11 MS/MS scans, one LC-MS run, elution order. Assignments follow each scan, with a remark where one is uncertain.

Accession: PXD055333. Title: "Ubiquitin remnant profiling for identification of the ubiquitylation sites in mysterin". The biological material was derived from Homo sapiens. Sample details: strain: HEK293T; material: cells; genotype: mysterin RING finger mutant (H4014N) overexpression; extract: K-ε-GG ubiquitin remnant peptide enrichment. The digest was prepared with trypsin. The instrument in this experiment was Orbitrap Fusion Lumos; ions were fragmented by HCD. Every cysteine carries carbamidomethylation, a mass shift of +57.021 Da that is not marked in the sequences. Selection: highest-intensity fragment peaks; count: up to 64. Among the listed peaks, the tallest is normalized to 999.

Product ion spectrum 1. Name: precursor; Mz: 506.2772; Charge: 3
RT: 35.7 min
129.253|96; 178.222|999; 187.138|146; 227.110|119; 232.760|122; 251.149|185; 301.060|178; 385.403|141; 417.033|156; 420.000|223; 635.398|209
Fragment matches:
635.398,y5
251.149,b2
Peptide call: LHQCK(+114.04)TPIIHR (prob. 60%)

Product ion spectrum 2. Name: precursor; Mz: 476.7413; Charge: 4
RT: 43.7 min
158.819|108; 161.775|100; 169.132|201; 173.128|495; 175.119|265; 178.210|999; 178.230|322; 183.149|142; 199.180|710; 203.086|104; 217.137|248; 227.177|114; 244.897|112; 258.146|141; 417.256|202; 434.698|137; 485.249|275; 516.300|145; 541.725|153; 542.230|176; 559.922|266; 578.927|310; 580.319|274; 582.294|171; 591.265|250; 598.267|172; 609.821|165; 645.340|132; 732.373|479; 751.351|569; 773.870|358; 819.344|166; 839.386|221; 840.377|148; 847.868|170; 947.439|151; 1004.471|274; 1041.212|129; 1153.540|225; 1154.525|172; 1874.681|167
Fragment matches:
591.265,y5
947.439,y7
1004.471,y8
773.870,y13^2
839.386,y14^2
559.922,y14^3
227.177,b2
258.146,y2-18
199.180,a2
Peptide call: IIMADKEVGNK(+114.04)EDAEK (prob. 90%)
PTMs: a diglycine remnant of ubiquitin on K11
Monoisotopic mass: 1902.9357 Da
Taxon: Homo sapiens

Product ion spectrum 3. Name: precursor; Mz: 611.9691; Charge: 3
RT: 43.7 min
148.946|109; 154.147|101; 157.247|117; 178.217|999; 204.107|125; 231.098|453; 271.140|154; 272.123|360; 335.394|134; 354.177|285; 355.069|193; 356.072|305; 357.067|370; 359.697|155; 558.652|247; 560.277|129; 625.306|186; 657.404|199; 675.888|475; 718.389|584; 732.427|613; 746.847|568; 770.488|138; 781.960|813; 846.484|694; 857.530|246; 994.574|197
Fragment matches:
718.389,y6
359.697,y6^2
846.484,y7
625.306,y11^2
746.847,y13^2
Peptide call: VK(+114.04)NEGGECKPEGLFR (prob. 90%)
PTMs: a diglycine remnant of ubiquitin on K2
Monoisotopic mass: 1832.8839 Da
Taxon: Homo sapiens

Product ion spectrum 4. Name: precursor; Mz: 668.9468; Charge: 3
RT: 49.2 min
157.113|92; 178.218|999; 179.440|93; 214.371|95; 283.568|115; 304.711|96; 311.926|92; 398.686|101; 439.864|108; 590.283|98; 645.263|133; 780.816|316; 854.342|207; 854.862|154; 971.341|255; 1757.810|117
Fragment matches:
971.341,y7
780.816,y11^2
854.342,y12^2
645.263,y14^3
Peptide call: APEFPSYK(+114.04)ECCSQCK (prob. 60%)

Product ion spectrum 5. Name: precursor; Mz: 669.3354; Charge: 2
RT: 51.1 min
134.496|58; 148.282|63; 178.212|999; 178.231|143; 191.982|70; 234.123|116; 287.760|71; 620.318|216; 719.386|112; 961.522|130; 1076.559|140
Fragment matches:
620.318,y6
719.386,y7
961.522,y8
1076.559,y9
234.123,a2
Peptide call: NFDK(+114.04)VTGMGVR (prob. 90%)
PTMs: a diglycine remnant of ubiquitin on K4
Monoisotopic mass: 1336.6558 Da
Taxon: Homo sapiens

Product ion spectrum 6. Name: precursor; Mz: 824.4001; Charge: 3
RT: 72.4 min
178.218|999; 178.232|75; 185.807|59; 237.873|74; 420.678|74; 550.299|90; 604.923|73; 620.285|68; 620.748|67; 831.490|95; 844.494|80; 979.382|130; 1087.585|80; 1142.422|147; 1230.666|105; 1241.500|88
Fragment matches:
979.382,y8
1142.422,y9
1241.500,y10
1230.666,b11
550.299,b10-18^2
Peptide call: K(+114.04)LAIQAYGASIVYCEPSDESR (prob. 60%)

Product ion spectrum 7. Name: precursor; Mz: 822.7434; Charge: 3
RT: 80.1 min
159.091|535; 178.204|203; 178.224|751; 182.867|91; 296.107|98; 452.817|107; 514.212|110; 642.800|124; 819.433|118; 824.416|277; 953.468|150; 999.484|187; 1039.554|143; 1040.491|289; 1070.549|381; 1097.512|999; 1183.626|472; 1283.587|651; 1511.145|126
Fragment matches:
824.416,y7
1040.491,y9
1097.512,y10
1283.587,y11
1070.549,b9
1183.626,b10
159.091,W immonium
Peptide call: ALK(+114.04)ENITDAIWGSESNYEAIK (prob. 90%)
PTMs: a diglycine remnant of ubiquitin on K3
Monoisotopic mass: 2465.2074 Da
Taxon: Homo sapiens

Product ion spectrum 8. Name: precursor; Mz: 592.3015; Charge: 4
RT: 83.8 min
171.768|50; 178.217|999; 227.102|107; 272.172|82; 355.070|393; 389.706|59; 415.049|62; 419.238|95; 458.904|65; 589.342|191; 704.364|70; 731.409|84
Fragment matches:
272.172,y2
419.238,y3
589.342,y5
704.364,y6
Peptide call: VPELYEIHK(+114.04)EFYDGLFPR (prob. 60%)

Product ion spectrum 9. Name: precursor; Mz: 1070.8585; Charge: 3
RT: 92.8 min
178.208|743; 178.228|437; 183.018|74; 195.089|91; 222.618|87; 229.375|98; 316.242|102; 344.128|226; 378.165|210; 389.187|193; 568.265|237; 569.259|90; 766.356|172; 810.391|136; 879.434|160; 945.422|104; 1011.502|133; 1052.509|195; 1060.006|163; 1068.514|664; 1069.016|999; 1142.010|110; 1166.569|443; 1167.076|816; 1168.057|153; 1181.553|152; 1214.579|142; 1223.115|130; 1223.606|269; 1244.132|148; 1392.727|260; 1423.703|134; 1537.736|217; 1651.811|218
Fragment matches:
568.265,y4
810.391,y6
1052.509,y8
1181.553,y9
1423.703,y10
1537.736,y11
1068.514,y17^2
1166.569,y19^2
1223.115,y20^2
378.165,b3
766.356,b6
879.434,b7
1060.006,y17-17^2
1214.579,y20-17^2
344.128,int(PMD)
389.187,int(IM(+15.99)Q)
1069.016,y17^2 iso1
1167.076,y19^2 iso1
1223.606,y20^2 iso1
Peptide call: VDYIM(+15.99)QLPVPMDAALNK(+114.04)EELLEYEEK (prob. 90%)
PTMs: oxidation on M5 and a diglycine remnant of ubiquitin on K17
Monoisotopic mass: 3209.5512 Da
Taxon: Homo sapiens

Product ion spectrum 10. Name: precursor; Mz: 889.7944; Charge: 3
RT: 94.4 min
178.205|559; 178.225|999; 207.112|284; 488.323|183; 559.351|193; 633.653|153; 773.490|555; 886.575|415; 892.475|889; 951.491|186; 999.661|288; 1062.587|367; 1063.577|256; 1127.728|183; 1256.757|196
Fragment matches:
488.323,y4
559.351,y5
773.490,y7
886.575,y8
999.661,y9
1127.728,y10
1256.757,y11
207.112,a2
Peptide call: SFDGFSSAQK(+114.04)NQEQLLTLASILR (prob. 90%)
PTMs: a diglycine remnant of ubiquitin on K10
Monoisotopic mass: 2666.3664 Da
Taxon: Homo sapiens

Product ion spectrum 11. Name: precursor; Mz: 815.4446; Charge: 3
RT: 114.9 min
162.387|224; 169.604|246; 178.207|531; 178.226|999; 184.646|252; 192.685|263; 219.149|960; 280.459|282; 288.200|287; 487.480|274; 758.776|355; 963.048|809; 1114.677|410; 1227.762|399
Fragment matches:
288.200,y2
1114.677,y8
1227.762,y9
963.048,y16^2
219.149,a2
Peptide call: FVGTDPASDEVVLMK(+114.04)ILQVLR (prob. 60%)